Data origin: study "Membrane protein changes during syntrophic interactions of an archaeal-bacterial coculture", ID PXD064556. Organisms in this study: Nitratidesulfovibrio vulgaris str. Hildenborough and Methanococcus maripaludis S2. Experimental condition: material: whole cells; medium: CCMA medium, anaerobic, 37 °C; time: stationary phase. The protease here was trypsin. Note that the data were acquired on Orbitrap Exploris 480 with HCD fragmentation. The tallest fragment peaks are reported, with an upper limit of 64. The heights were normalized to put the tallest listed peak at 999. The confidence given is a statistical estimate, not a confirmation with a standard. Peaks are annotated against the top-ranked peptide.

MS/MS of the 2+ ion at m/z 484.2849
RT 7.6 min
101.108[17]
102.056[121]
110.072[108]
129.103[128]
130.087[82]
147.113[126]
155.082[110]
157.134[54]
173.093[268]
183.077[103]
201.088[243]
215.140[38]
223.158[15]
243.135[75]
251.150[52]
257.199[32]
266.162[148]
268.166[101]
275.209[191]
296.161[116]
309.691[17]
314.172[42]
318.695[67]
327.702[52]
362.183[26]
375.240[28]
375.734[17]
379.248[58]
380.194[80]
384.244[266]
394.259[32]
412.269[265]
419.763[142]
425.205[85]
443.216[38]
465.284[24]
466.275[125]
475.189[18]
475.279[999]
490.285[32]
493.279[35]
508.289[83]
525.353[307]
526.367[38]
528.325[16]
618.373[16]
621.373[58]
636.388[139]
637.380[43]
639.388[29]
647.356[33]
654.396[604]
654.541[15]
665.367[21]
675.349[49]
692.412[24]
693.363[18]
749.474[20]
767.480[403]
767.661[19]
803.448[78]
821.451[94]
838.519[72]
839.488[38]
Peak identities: y1 = 147.113, y2 = 275.209, y3 = 412.269, y4 = 525.353, y5 = 654.396, y5++ = 327.702, y6 = 767.480, y6++ = 384.244, y7 = 838.519, y7++ = 419.763, b2 = 201.088, b3 = 314.172, b4 = 443.216, b6 = 693.363, b7 = 821.451, y1-H2O = 129.103, y1-NH3 = 130.087, y2-H2O = 257.199, y3-H2O = 394.259, y5-H2O = 636.388, y5-H2O++ = 318.695, y6-H2O = 749.474, y6-H2O++ = 375.240, y6-NH3++ = 375.734, b2-H2O = 183.077, b3-H2O = 296.161, b4-H2O = 425.205, b6-H2O = 675.349, b7-H2O = 803.448, a1 = 102.056, a2 = 173.093, a6 = 665.367, prec-H2O++ = 475.279, internal-IE-CO = 215.140, internal-LH-CO = 223.158, internal-IE = 243.135, internal-LH = 251.150, internal-HK = 266.162, internal-ELH-H2O = 362.183, internal-LHK = 379.248, internal-ELH = 380.194, internal-IELH = 493.279, internal-ELHK = 508.289, imm. K = 101.108, imm. H = 110.072
Leading candidate: EAIELHKK
Confidence: confident, 99%
Modified residues: none; Precursor error: +5.6 ppm; Share of listed intensity explained: 88%; Bonds covered: 7 of 7; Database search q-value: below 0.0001; Order taken from the database: none